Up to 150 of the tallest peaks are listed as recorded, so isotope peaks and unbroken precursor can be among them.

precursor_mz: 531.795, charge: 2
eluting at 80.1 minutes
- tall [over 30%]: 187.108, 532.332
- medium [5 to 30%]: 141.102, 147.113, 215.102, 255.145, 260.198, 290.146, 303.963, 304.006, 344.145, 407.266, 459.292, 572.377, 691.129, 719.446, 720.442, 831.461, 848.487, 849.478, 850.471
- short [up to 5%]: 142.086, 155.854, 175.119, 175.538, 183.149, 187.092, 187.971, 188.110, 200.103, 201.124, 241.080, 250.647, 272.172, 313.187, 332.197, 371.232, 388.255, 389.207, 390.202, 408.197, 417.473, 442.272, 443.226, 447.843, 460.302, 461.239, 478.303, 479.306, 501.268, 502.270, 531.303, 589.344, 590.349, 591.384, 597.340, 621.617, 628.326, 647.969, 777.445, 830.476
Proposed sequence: DVEFLAQLK - 99%
Modifications: none
Elemental formula: C49H79N11O15
Monoisotopic mass: 1061.5757 Da
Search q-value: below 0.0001
Measured neutral mass: 1061.575 Da
Ions assigned:
  187.11 a2
  848.49 y7
  215.10 b2
  719.45 y6
  459.29 y4
  572.38 y5
  260.20 y2
  344.15 b3
  147.11 y1
  831.46 y7-NH3
  388.26 y3
  313.19 internal LAQ
  332.20 internal FLA
  188.11 a2 isotope
  830.48 y7-H2O
  461.24 internal EFLA
  390.20 internal EFL
  200.10 internal AQ
  371.23 y3-NH3

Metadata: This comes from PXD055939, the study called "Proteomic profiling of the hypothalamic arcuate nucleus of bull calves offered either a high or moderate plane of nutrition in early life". Sampled organism(s): Bos taurus. Sample details: material: hypothalamic arcuate nucleus. Digested with trypsin. For these measurements the instrument was Q Exactive HF and fragmentation was done by HCD.